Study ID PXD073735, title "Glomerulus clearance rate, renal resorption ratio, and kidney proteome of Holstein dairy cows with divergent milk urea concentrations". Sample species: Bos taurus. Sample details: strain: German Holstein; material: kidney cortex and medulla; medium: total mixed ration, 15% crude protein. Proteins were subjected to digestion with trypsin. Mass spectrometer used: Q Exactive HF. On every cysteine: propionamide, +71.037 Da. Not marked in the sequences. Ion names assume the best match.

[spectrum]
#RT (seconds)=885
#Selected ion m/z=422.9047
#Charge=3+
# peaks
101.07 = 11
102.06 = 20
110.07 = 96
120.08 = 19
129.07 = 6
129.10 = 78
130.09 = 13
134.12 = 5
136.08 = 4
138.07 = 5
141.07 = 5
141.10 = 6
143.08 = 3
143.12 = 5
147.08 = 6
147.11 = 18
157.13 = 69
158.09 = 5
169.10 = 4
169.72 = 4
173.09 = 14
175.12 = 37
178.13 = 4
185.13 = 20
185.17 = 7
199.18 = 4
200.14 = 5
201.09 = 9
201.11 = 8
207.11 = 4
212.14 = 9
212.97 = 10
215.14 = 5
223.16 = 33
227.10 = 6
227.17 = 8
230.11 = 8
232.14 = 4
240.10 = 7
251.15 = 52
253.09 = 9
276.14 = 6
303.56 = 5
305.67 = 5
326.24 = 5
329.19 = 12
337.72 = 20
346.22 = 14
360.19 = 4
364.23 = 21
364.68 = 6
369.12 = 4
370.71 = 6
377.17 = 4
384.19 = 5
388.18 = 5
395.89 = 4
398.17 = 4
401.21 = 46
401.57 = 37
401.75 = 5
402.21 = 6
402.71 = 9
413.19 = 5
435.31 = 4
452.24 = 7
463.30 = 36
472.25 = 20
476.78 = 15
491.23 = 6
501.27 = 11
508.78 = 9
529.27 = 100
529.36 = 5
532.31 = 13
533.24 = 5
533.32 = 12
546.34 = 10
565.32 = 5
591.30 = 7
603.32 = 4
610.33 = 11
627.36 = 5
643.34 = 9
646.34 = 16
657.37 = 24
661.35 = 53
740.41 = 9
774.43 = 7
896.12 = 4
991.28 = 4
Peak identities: 175.12 y1 | 401.21 y3 | 201.11 y3²⁺ | 472.25 y4 | 529.27 y5 | 657.37 y6 | 329.19 y6²⁺ | 402.71 y7²⁺ | 452.24 y8²⁺ | 508.78 y9²⁺ | 565.32 y10²⁺ | 251.15 b2 | 364.23 b3 | 463.30 b4 | 610.33 b5 | 305.67 b5²⁺ | 158.09 y1-NH3 | 384.19 y3-NH3 | 740.41 y7-CH4SO | 370.71 y7-CH4SO²⁺ | 476.78 y9-CH4SO²⁺ | 533.32 y10-CH4SO²⁺ | 346.22 b3-H2O | 546.34 b5-CH4SO | 223.16 a2 | 435.31 a4 | 401.57 p-CH4SO³⁺ | 101.07 int GA-CO | 129.07 int GA | 141.10 int AP-CO | 169.10 int AP | 227.10 int PE | 227.17 int LL | 276.14 int M(ox)K | 326.24 int LLV | 360.19 int LVM(ox) | 102.06 immonium E | 110.07 immonium H
Leading candidate: HLLVM(ox)KGAPER, probability 99%
Precursor error: +0.7 ppm
Matched intensity: 56%
From protein: Sodium/potassium-transporting ATPase subunit alpha-1 (ATP1A1, Q08DA1)
Species: Bos taurus
Observed mass: 1265.692 Da